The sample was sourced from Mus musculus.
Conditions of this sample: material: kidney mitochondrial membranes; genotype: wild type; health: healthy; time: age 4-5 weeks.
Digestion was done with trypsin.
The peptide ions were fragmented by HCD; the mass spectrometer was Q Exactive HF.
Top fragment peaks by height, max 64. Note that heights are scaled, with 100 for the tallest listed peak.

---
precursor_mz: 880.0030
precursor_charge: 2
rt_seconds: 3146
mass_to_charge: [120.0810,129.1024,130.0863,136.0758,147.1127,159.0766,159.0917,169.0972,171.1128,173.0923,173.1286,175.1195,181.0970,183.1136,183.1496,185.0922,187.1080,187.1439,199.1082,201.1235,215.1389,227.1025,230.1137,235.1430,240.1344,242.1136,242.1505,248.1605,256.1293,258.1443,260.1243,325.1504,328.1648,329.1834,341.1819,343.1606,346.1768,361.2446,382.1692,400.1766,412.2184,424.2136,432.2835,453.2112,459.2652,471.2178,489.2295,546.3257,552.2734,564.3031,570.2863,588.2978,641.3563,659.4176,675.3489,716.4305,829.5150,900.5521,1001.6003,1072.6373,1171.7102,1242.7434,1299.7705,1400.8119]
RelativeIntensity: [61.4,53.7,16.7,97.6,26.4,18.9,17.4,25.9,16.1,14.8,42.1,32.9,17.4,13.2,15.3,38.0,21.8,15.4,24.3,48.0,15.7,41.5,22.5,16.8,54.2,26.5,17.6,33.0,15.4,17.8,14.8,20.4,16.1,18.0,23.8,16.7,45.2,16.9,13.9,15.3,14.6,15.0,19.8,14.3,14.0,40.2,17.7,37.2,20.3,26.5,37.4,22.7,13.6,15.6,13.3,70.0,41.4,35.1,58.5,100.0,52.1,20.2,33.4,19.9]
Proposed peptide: VSATTGAVATALGLNALTK
Confidence: 99%
Modifications: none
Calculated mass: 1757.9887 Da
Precursor error: +1.6 ppm
Intensity explained: 56%
Bond coverage: 16 of 18
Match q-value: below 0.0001
Source protein: Sideroflexin-1 (Sfxn1, Q99JR1)
Species: Mus musculus
Observed mass: 1757.991 Da
Residues the ladder does not order: V1-S2, G13-L14
Peaks accounted for: 147.11 = y1 +K, 248.16 = y2 +T, 361.24 = y3 +L, 432.28 = y4 +A, 546.33 = y5 +N, 716.43 = y7 +GL, 829.52 = y8 +L, 900.55 = y9 +A, 1001.60 = y10 +T, 1072.64 = y11 +A, 1171.71 = y12 +V, 1242.74 = y13 +A, 1299.77 = y14 +G, 1400.81 = y15 +T, 187.11 = b2 +VS, 258.14 = b3 +A, 588.30 = b7, 129.10 = y1-H2O, 130.09 = y1-NH3, 169.10 = b2-H2O, 240.13 = b3-H2O, 341.18 = b4-H2O, 570.29 = b7-H2O, 159.08 = SA internal, 171.11 = AV internal, 173.09 = AT internal, 187.14 = LT-CO internal, 215.14 = LT internal, 230.11 = TGA internal, 242.11 = SAT-H2O internal, 242.15 = AVA internal, 260.12 = SAT internal, 329.18 = TGAV internal